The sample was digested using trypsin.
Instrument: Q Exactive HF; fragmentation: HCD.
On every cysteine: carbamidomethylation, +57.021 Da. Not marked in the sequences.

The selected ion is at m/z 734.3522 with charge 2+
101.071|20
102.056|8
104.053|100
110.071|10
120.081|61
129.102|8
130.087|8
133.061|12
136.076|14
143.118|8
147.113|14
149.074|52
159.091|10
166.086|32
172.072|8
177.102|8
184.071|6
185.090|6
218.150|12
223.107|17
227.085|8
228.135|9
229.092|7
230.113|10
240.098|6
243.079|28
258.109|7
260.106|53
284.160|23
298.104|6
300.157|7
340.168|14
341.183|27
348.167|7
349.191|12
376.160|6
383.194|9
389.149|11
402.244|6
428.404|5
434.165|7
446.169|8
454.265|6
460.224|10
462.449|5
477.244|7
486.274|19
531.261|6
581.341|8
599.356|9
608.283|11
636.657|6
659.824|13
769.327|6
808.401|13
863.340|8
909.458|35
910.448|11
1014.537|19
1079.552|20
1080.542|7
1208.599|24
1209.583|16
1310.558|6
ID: MQEGLTSLMQMAK 99%
Modifications: none
Monoisotopic mass: 1466.6931 Da
Mass error: -2.2 ppm
Intensity explained: 44%
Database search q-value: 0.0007
Peak assignments: 104.053 Imm-M, 260.106 b2, 909.458 y8, 243.079 b2-NH3, 1208.599 y11, 101.071 Imm-Q, 1079.552 y10, 147.113 y1, 808.401 y7, 659.824 y12-H2O^2, 349.191 y3, 218.150 y2, 389.149 b3, 608.283 y5, 460.224 y4-NH3, 130.087 y1-NH3, 129.102 y1-H2O, 446.169 b4, 102.056 Imm-E, 477.244 y4, 300.157 internal EGL